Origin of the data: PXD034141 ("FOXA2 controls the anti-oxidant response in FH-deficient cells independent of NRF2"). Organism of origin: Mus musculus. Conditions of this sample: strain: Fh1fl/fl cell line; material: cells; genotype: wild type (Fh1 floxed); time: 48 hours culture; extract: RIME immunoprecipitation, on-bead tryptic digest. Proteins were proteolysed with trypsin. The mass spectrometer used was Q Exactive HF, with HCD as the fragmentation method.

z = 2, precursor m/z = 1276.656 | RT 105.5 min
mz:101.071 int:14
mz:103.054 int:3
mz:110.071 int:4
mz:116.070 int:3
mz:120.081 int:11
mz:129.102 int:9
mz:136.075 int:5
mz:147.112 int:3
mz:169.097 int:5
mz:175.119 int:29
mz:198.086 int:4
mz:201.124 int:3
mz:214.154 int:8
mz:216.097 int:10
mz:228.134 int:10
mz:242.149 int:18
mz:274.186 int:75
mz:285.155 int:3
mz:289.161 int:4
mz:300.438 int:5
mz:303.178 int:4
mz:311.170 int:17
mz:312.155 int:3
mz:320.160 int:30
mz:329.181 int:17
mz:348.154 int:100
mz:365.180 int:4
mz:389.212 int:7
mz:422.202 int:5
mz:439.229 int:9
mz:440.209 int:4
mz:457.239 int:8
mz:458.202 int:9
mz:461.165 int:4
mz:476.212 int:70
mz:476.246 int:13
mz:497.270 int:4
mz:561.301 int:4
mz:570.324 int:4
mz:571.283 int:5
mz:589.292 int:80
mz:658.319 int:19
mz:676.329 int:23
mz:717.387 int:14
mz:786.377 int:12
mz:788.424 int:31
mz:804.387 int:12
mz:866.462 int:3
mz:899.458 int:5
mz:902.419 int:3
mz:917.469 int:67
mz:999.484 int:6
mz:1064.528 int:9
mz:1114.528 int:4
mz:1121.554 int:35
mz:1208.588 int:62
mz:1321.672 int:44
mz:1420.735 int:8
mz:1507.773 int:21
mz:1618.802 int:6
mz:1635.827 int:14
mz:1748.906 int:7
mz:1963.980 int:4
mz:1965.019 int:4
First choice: (+27.99)-YGVQLSQIQSVISGFEAQLSDVR
ID confidence: 0.90
PTMs: formylation on the N-terminus; Monoisotopic mass: 2551.2918 Da; Cleavages seen: 20 of 22; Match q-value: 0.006; Protein: Keratin, type I cytoskeletal 19 (Krt19, P19001); Measured neutral mass: 2551.297 Da; Residues whose order the peaks leave open: Y1-V3
Fragment assignments: 101.071 imm Q | 120.081 imm F | 136.075 imm Y | 175.119 y1+ | 198.086 int. SQ-H2O | 201.124 int. LS | 214.154 int. QL-CO | 216.097 int. SQ | 228.134 int. VQ | 242.149 int. QL | 274.186 y2+ | 285.155 int. GVQ | 311.170 int. QLS-H2O | 320.160 a3+ | 329.181 int. QLS | 348.154 b3+ | 389.212 y3+ | 457.239 int. QLSQ | 458.202 b4-H2O+ | 476.212 b4+ | 476.246 y4+ | 561.301 a5+ | 571.283 b5-H2O+ | 589.292 b5+ | 658.319 b6-H2O+ | 676.329 b6+ | 717.387 y6+ | 786.377 b7-H2O+ | 788.424 y7+ | 804.387 b7+ | 899.458 b8-H2O+ | 917.469 b8+ | 1064.528 y9+ | 1121.554 y10+ | 1208.588 y11+ | 1321.672 y12+ | 1420.735 y13+ | 1507.773 y14+ | 1618.802 b15-NH3+ | 1635.827 b15+ | 1748.906 y16+ | 1963.980 b18+